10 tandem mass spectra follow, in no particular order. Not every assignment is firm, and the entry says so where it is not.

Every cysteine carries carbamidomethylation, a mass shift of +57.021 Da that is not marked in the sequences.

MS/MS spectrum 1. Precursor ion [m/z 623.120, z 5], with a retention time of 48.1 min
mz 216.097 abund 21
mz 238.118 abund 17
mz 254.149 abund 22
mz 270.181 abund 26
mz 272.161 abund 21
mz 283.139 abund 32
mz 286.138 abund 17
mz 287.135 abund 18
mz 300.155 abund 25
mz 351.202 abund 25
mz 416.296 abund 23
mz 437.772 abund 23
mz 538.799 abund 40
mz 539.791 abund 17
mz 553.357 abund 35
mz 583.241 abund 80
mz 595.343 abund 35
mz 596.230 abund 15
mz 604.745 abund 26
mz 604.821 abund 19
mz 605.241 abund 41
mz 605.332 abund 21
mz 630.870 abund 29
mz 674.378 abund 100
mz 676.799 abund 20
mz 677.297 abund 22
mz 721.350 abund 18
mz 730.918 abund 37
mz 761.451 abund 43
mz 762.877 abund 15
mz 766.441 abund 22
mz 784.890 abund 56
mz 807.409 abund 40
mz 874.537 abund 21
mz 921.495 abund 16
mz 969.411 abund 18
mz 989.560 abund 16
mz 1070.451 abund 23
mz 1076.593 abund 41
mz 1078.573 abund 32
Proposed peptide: DALTNAVAHVDDM(ox)PNALSALSDLHAHKLR
P(correct): 0.90
Peak annotations: 216.097 is TN internal | 272.161 is a3 | 283.139 is PNA internal | 287.135 is TNA internal | 300.155 is b3 | 416.296 is y3 | 437.772 is y7^2 | 538.799 is y9^2 | 553.357 is y4 | 595.343 is y10^2 | 630.870 is y11^2 | 674.378 is y12^2 | 676.799 is b13-NH3^2 | 677.297 is b13-NH3^2 iso1 | 730.918 is y13^2 | 761.451 is y6 | 766.441 is y14^2 | 874.537 is y7 | 989.560 is y8 | 1076.593 is y9

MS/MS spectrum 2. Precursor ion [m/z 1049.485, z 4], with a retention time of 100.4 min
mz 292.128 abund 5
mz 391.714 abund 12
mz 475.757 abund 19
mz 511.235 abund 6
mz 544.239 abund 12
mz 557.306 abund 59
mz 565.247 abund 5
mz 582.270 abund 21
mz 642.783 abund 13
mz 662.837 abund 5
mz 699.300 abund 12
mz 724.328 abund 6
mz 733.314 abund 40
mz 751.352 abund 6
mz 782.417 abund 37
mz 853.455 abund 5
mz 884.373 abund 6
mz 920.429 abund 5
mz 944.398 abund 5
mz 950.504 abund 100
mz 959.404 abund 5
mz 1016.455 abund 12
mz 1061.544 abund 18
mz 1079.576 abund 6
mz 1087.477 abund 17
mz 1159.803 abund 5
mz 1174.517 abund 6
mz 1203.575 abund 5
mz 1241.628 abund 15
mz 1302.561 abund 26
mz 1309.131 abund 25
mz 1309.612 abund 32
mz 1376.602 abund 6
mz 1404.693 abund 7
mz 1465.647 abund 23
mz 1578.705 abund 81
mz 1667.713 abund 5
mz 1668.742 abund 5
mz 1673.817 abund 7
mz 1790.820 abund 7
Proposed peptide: (ac)-MYHPQPYGASQYLPNPMAATTCPTAYYQPAPQPGQQK
P(correct): 0.90
Peak annotations: 292.128 is QY internal | 391.714 is y7^2 | 475.757 is y9^2 | 511.235 is PNPMA internal | 544.239 is b9^2 | 557.306 is y5 | 582.270 is PNPMAA internal | 642.783 is b11-H2O^2 | 699.300 is b5 | 724.328 is PTAYYQ internal | 733.314 is b12^2 | 782.417 is y7 | 853.455 is y8 | 950.504 is y9 | 959.404 is b7 | 1061.544 is y10-NH3 | 1087.477 is b9 | 1174.517 is b10 | 1203.575 is y22^2 | 1241.628 is y11 | 1302.561 is b11 | 1309.131 is y24^2 | 1404.693 is y12 | 1465.647 is b12 | 1578.705 is b13 | 1673.817 is y15

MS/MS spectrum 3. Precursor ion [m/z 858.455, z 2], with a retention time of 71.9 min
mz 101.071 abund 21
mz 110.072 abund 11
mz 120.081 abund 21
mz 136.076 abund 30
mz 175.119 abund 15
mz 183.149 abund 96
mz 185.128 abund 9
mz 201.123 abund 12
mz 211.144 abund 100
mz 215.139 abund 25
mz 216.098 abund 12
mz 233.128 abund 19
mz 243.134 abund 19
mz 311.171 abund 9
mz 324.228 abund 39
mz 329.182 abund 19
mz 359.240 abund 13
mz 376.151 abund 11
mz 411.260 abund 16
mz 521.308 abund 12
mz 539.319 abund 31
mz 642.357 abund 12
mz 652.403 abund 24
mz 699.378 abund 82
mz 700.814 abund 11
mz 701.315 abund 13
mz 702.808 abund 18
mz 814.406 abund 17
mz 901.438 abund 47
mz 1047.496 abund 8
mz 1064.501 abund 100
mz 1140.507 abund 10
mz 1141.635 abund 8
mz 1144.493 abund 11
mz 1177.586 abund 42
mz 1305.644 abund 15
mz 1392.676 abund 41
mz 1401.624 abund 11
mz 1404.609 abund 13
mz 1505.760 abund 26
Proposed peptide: PILSQIYSDGPGEALR
P(correct): 0.99
Peak annotations: 101.071 is imm(Q) | 136.076 is imm(Y) | 175.119 is y1 | 183.149 is a2 | 185.128 is AL internal | 201.123 is LS internal | 211.144 is b2 | 216.098 is SQ internal | 311.171 is LSQ-H2O internal | 324.228 is b3 | 329.182 is LSQ internal | 359.240 is y3 | 411.260 is b4 | 521.308 is b5-H2O | 539.319 is b5 | 642.357 is y6 | 652.403 is b6 | 699.378 is y7 | 814.406 is y8 | 901.438 is y9 | 1064.501 is y10 | 1177.586 is y11 | 1305.644 is y12 | 1392.676 is y13 | 1505.760 is y14

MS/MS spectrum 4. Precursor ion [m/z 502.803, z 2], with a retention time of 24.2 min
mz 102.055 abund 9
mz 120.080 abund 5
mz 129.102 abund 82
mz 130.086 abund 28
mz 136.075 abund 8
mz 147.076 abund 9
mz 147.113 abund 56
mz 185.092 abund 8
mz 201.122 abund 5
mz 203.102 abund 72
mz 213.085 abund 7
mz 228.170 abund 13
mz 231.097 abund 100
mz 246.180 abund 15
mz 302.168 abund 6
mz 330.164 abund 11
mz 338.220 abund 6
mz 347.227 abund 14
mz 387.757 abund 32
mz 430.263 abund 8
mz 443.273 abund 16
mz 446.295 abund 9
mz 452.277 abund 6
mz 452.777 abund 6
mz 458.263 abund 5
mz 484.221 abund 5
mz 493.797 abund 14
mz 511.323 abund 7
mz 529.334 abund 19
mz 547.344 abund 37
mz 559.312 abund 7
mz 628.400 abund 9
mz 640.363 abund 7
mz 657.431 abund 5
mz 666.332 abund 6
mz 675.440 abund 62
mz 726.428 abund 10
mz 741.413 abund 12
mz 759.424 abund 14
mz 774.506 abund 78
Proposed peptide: TEVKTVTVK
P(correct): 0.99
Peak annotations: 102.055 is imm(E) | 129.102 is y1-H2O | 130.086 is y1-NH3 | 147.113 is y1 | 201.122 is TV internal | 203.102 is a2 | 213.085 is b2-H2O | 228.170 is y2-H2O | 231.097 is b2 | 246.180 is y2 | 302.168 is a3 | 330.164 is b3 | 338.220 is y6^2 | 347.227 is y3 | 387.757 is y7^2 | 430.263 is a4 | 443.273 is y8-H2O^2 | 446.295 is y4 | 452.277 is y8^2 | 452.777 is y8^2 iso1 | 458.263 is b4 | 493.797 is parent-H2O^2 | 529.334 is y5-H2O | 547.344 is y5 | 559.312 is b5 | 640.363 is b6-H2O | 657.431 is y6-H2O | 675.440 is y6 | 741.413 is b7-H2O | 759.424 is b7 | 774.506 is y7

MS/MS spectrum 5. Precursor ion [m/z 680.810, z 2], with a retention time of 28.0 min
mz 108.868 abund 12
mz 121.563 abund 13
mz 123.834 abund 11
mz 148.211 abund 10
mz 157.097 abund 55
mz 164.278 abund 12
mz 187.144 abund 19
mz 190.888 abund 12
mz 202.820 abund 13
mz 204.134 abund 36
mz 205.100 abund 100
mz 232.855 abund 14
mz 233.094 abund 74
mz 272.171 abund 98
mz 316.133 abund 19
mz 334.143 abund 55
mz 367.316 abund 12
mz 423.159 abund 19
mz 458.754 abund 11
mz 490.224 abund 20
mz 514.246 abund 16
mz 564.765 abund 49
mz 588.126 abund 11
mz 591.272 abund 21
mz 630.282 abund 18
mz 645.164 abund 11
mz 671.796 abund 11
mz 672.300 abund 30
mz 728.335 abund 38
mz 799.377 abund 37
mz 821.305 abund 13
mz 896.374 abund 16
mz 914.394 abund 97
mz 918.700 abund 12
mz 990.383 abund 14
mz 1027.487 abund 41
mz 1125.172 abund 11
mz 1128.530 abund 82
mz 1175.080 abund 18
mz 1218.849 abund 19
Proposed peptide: TMTIDAHTNGN(deam)GK
P(correct): 0.75
Next best: TMTIDAHTN(deam)GNGK (prob. 0.25)
Peak annotations under the best match: 204.134 is y2 | 205.100 is a2 | 233.094 is b2 | 316.133 is b3-H2O | 334.143 is b3 | 490.224 is y5 | 514.246 is y10^2 | 564.765 is y11^2 | 591.272 is y6 | 630.282 is y12^2 | 671.796 is parent-H2O^2 | 672.300 is parent-NH3^2 | 728.335 is y7 | 799.377 is y8 | 896.374 is y9-H2O | 914.394 is y9 | 1027.487 is y10 | 1128.530 is y11

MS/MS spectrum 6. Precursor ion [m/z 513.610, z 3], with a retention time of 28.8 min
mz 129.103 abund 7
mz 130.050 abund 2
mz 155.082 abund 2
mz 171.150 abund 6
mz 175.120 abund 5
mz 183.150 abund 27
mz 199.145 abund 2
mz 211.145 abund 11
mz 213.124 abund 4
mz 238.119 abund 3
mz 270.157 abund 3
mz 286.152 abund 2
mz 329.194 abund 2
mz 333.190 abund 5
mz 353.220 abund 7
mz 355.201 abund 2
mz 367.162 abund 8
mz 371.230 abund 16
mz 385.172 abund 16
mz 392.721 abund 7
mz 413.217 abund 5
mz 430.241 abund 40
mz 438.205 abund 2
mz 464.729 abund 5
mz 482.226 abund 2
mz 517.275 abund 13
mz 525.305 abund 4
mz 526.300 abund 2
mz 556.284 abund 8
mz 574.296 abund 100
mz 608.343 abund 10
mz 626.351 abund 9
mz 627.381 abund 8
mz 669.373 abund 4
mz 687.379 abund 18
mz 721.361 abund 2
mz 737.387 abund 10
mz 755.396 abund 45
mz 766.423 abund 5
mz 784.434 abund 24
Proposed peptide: KLEPGTEPLGSPGTR
P(correct): 0.99
Peak annotations: 155.082 is PG internal | 175.120 is y1 | 183.150 is PL-CO internal | 211.145 is PL internal | 333.190 is y3 | 353.220 is b3-H2O | 355.201 is PLGS internal | 371.230 is b3 | 385.172 is EPGT internal | 392.721 is y8^2 | 413.217 is y4-NH3 | 430.241 is y4 | 482.226 is PGTEP internal | 517.275 is y5 | 525.305 is b5 | 556.284 is y6-H2O | 574.296 is y6 | 608.343 is b6-H2O | 626.351 is b6 | 669.373 is y7-H2O | 687.379 is y7 | 737.387 is b7-H2O | 755.396 is b7 | 766.423 is y8-H2O | 784.434 is y8

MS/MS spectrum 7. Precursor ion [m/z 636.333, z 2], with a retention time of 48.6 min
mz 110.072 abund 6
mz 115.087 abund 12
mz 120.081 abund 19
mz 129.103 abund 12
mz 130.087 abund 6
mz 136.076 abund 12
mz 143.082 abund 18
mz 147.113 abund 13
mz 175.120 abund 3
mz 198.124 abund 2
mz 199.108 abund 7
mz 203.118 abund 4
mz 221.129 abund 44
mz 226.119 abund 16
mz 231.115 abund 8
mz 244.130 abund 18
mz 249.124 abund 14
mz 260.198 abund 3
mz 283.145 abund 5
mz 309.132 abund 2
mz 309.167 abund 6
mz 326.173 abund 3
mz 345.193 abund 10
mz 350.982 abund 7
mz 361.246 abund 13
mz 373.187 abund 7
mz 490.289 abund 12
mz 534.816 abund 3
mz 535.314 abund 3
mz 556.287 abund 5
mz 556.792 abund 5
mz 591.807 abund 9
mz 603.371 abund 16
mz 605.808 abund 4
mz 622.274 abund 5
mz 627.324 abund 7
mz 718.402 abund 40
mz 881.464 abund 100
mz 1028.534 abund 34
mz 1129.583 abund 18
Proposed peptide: AATFYDIETLK
P(correct): 0.99
Peak annotations: 115.087 is a2 | 120.081 is imm(F) | 129.103 is y1-H2O | 130.087 is y1-NH3 | 136.076 is imm(Y) | 143.082 is b2 | 147.113 is y1 | 221.129 is TF-CO internal | 226.119 is b3-H2O | 231.115 is TF-H2O internal | 244.130 is b3 | 249.124 is TF internal | 260.198 is y2 | 361.246 is y3 | 373.187 is b4-H2O | 490.289 is y4 | 556.287 is y9-H2O^2 | 556.792 is y9-H2O^2 iso1 | 591.807 is y10-H2O^2 | 603.371 is y5 | 627.324 is parent-H2O^2 | 718.402 is y6 | 881.464 is y7 | 1028.534 is y8 | 1129.583 is y9

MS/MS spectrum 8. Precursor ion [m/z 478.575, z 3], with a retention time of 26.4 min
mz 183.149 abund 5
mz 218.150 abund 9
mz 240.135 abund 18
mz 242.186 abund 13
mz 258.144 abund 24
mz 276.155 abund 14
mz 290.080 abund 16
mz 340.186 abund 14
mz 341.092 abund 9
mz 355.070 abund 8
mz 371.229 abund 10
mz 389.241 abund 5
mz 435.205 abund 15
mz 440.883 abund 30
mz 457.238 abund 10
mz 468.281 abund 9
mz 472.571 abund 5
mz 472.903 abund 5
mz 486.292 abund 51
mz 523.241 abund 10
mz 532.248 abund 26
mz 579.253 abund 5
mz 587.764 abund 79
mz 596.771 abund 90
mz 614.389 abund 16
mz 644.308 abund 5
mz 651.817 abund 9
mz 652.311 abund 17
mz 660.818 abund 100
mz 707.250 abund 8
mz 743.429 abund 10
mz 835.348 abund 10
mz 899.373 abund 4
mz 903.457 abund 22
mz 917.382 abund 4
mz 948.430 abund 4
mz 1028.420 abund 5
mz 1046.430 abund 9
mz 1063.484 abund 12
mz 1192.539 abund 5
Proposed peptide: IKECCEKKIPE
P(correct): 0.99
Peak annotations: 240.135 is KE-H2O internal | 242.186 is b2 | 258.144 is KE internal | 290.080 is EC internal | 340.186 is y3-H2O | 371.229 is b3 | 440.883 is y10^3 | 468.281 is y4-H2O | 472.571 is parent-H2O^3 | 472.903 is parent-NH3^3 | 486.292 is y4 | 523.241 is y8-H2O^2 | 532.248 is y8^2 | 587.764 is y9-H2O^2 | 596.771 is y9^2 | 614.389 is y5 | 651.817 is y10-H2O^2 | 652.311 is y10-NH3^2 | 660.818 is y10^2 | 743.429 is y6 | 903.457 is y7 | 948.430 is b7 | 1063.484 is y8 | 1192.539 is y9

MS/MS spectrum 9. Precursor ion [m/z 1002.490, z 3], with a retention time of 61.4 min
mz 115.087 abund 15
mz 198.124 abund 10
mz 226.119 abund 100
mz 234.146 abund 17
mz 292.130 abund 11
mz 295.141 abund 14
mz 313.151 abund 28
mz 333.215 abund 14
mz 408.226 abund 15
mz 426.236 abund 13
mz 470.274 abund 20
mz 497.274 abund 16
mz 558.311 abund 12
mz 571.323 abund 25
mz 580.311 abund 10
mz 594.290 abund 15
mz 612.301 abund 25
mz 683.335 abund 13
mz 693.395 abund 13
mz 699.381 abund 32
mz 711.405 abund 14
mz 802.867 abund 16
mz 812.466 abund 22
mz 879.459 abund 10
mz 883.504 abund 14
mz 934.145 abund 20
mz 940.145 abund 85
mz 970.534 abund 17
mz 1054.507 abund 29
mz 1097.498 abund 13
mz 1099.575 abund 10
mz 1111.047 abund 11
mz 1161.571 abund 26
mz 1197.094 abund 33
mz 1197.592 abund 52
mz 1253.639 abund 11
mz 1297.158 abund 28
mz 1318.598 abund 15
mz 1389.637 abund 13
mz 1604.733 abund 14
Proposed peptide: GEPQSLATLYQLVSQASHVSKFDSFHE
P(correct): 0.60
Peak annotations: 594.290 is b6-H2O | 612.301 is b6 | 683.335 is b7 | 879.459 is b9-H2O | 1197.592 is y21^2

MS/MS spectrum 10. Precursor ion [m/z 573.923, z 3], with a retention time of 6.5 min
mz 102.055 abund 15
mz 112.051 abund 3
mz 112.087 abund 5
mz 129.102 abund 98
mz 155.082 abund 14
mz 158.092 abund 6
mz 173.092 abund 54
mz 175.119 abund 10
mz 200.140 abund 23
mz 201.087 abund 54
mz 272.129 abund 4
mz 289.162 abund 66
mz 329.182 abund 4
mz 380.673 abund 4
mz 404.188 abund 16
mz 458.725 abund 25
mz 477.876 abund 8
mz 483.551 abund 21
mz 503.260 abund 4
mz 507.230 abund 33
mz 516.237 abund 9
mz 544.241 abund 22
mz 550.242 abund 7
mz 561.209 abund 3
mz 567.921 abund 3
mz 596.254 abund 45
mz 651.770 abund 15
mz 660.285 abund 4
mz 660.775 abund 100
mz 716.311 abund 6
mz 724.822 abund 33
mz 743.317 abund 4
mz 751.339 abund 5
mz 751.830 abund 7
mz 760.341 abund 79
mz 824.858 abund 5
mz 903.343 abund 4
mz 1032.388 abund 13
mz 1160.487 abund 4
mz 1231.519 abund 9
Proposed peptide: AEAKECDRPCVN(deam)GGR
P(correct): 0.99
Peak annotations: 102.055 is imm(E) | 112.087 is imm(R-NH3) | 158.092 is y1-NH3 | 173.092 is a2 | 175.119 is y1 | 200.140 is AK internal | 201.087 is b2 | 289.162 is y3 | 329.182 is EAK internal | 380.673 is y7^2 | 404.188 is y4 | 458.725 is y8^2 | 483.551 is y12^3 | 503.260 is y5 | 507.230 is y9-H2O^2 | 516.237 is y9^2 | 550.242 is y14^3 | 561.209 is ECDR internal | 567.921 is parent-H2O^3 | 596.254 is y10^2 | 651.770 is y11-H2O^2 | 660.775 is y11^2 | 724.822 is y12^2 | 743.317 is y7-NH3 | 751.339 is y13-H2O^2 | 751.830 is y13-NH3^2 | 760.341 is y7 | 824.858 is y14^2

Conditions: Species of origin: Homo sapiens. Fragmentation mode: HCD.